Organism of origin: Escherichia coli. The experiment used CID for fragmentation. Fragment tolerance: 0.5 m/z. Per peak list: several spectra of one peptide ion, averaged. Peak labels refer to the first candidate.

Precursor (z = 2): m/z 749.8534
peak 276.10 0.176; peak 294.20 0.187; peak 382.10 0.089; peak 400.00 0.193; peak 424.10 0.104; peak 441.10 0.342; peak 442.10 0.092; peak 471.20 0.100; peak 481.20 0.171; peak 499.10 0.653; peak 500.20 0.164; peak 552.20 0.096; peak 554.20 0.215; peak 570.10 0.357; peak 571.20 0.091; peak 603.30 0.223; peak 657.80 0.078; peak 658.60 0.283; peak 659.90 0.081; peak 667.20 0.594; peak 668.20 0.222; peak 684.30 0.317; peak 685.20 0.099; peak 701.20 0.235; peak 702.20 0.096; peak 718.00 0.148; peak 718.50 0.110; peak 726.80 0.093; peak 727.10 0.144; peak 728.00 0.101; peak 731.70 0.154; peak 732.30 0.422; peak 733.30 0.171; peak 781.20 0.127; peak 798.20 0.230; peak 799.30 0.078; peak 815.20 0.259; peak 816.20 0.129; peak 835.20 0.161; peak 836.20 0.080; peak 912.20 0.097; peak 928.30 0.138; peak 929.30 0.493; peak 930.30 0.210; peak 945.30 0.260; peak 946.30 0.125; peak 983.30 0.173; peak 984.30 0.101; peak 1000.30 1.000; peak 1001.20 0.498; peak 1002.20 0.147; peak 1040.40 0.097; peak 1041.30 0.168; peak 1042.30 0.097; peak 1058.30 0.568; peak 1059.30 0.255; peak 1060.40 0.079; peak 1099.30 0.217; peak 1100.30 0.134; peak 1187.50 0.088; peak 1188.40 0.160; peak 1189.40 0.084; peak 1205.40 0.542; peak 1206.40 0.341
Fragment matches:
b5-H2O	382.10
b5	400.00
y3	441.10
y3 isotope	442.10
a6	471.20
b6	499.10
b6 isotope	500.20
b7-H2O	552.20
y4	554.20
b7	570.10
b7 isotope	571.20
b8-NH3	667.20
b8-NH3 isotope	668.20
b8	684.30
b8 isotope	685.20
y5	701.20
y5 isotope	702.20
b9-NH3	781.20
b9	798.20
b9 isotope	799.30
y6	815.20
y6 isotope	816.20
y7-NH3	912.20
b10-NH3	928.30
y7	929.30
y7 isotope	930.30
b10	945.30
b10 isotope	946.30
y8-NH3	983.30
y8-NH3 isotope	984.30
y8	1000.30
y8 isotope	1001.20
b11-H2O	1040.40
b11-NH3	1041.30
b11-NH3 isotope	1042.30
b11	1058.30
b11 isotope	1059.30
y9	1099.30
y9 isotope	1100.30
b12-H2O	1187.50
b12-NH3	1188.40
b12-NH3 isotope	1189.40
b12	1205.40
b12 isotope	1206.40
Likeliest peptide: VDGGAVANNFLM(ox)QF (high)
Modified residues: oxidation on M12
Calculated mass: 1497.6922 Da